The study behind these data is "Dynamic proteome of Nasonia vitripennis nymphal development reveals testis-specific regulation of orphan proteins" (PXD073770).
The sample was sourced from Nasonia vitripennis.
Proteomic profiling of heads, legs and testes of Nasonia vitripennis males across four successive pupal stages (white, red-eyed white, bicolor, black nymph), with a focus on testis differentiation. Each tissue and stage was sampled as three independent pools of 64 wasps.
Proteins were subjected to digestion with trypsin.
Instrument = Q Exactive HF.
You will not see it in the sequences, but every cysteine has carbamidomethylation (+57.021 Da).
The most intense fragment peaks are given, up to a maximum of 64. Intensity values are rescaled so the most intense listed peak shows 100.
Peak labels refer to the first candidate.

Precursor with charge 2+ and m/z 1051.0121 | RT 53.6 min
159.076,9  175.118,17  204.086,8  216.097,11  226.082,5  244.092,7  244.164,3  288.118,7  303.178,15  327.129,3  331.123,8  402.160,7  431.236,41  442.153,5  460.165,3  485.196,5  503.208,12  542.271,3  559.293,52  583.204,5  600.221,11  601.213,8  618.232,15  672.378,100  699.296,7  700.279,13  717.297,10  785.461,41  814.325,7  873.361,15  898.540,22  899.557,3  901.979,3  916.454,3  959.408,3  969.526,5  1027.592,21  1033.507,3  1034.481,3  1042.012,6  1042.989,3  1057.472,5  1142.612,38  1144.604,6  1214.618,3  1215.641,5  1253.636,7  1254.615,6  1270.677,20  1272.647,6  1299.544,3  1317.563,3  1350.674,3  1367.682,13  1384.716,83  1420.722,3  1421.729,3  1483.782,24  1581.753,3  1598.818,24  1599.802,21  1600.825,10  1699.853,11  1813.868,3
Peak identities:
y1 +R 175.118
y2 +Q 303.178
y3 +Q 431.236
y4 +Q 559.293
y5 +L 672.378
y6 +I 785.461
y7 +L 898.540
y8 +E 1027.592
y9 +D 1142.612
y10 +Q 1270.677
y11 +N 1384.716
y12 +V 1483.782
y13 +D 1598.818
y14 +T 1699.853
b2 +SA 159.076
b3 +E 288.118
b4 +N 402.160
b5 +T 503.208
b6 +D 618.232
b7 +V 717.297
b9 +NQ 959.408
y4-17 542.271
y10-17 1253.636
y11-17 1367.682
b5-18 485.196
b6-18 600.221
b6-17 601.213
b7-18 699.296
b7-17 700.279
b8-17 814.325
p-18^2 1042.012
internal NT 216.097
internal EN-18 226.082
internal EN 244.092
internal NTD 331.123
internal ENTD 460.165
Top candidate: SAENTDVNQDELILQQQR [99%]
PTMs: none | Mass error: +0.6 ppm | Matched intensity: 82% | Cleavages seen: 16 of 17 | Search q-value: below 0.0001 | From protein: ubiquitinyl hydrolase 1 (100118027, A0A7M7G4C3) | Location: 10-27 | Species: Nasonia vitripennis